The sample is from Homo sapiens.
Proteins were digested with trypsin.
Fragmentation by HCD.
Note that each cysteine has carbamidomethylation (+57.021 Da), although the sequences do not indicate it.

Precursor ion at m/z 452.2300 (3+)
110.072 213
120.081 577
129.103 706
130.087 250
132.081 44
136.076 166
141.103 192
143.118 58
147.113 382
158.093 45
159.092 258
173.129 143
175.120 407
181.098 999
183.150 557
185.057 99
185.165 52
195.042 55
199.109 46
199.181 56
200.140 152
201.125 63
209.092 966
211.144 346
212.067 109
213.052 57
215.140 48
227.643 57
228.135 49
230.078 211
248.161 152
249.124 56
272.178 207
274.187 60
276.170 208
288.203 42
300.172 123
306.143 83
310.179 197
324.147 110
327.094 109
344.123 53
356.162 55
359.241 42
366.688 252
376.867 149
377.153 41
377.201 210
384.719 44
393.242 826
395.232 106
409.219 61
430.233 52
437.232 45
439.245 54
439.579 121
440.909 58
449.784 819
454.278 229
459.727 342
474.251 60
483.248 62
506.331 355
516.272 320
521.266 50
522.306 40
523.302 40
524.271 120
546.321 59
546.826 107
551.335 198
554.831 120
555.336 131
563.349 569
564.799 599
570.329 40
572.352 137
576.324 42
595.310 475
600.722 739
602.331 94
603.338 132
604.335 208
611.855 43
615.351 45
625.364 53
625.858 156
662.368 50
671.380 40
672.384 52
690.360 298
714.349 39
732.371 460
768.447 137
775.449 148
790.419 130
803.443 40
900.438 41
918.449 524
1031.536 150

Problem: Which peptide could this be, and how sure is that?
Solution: EPPLWHAEFTK - 0.90

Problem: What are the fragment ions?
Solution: 209.092 [b2-H2O], 129.103 [y1-H2O], 564.799 [y9 2+], 120.081 [F immonium], 918.449 [y7], 595.310 [y5], 732.371 [y6], 147.113 [y1], 459.727 [y7 2+], 516.272 [y8 2+], 159.092 [W immonium], 366.688 [y6 2+], 130.087 [y1-NH3], 110.072 [H immonium], 248.161 [y2], 1031.536 [y8], 376.867 [y9 3+], 524.271 [y4], 395.232 [y3], 306.143 [b3-H2O], 409.219 [y10 3+], 199.109 [a2], 437.232 [int(LWH)], 900.438 [y7-H2O], 714.349 [y6-H2O]